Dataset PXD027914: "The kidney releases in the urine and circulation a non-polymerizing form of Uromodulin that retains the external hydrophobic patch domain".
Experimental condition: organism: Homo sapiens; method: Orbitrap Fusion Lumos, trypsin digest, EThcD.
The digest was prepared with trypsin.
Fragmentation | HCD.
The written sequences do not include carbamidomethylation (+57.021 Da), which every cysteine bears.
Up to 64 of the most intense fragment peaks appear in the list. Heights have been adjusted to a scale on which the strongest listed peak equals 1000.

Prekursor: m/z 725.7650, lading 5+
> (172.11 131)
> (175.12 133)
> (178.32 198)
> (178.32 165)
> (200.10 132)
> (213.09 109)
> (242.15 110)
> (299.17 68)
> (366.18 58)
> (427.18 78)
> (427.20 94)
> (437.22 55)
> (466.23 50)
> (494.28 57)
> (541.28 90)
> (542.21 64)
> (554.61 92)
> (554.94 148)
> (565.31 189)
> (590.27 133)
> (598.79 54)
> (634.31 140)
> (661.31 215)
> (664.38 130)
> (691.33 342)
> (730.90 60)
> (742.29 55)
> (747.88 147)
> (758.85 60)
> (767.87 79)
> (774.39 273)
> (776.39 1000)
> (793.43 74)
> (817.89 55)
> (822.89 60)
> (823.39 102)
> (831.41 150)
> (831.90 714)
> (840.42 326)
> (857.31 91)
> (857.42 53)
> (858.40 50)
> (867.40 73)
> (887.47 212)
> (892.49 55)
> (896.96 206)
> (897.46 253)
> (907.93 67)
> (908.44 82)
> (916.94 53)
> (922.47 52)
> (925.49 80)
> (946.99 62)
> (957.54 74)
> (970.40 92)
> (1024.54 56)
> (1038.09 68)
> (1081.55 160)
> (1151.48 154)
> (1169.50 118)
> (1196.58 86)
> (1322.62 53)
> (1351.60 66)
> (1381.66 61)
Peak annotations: y14++ (776.39), y15-NH3++ (831.90), y12++ (691.33), y15++ (840.42), y6 (774.39), y16++ isotope (897.46), y5 (661.31), y7 (887.47), y16++ (896.96), y9 (1081.55), b11-H2O (1151.48), y15-H2O++ (831.41), y13++ (747.88), y11++ (634.31), y4 (590.27), y1 (175.12), b2 (200.10), a2 (172.11), b11 (1169.50), int IQ (242.15), int PD (213.09), y3 (427.20), y9++ (541.28), y10 (1196.58), b17-H2O++ isotope (908.44), y14-NH3++ (767.87), int PDVD (427.18), b16++ (867.40), int IQG (299.17), b17-H2O++ (907.93), b13-NH3 (1351.60), int PDVDD (542.21), y12 (1381.66), int AFF (366.18), int KAFF (494.28), y8 (1024.54), int AFFA (437.22), y10++ (598.79), b17++ (916.94), b16-H2O++ (858.40)
Sequence: QAPDVDDAEDLKAFFAVIQGLNADGHLLAYHDR [strong]
Mass error: +6.7 ppm
Share of listed intensity explained: 75%
Bonds covered: 18 of 32
Residues whose order the peaks leave open: Q1-A2, P3-L11, K12-A16, H31-D32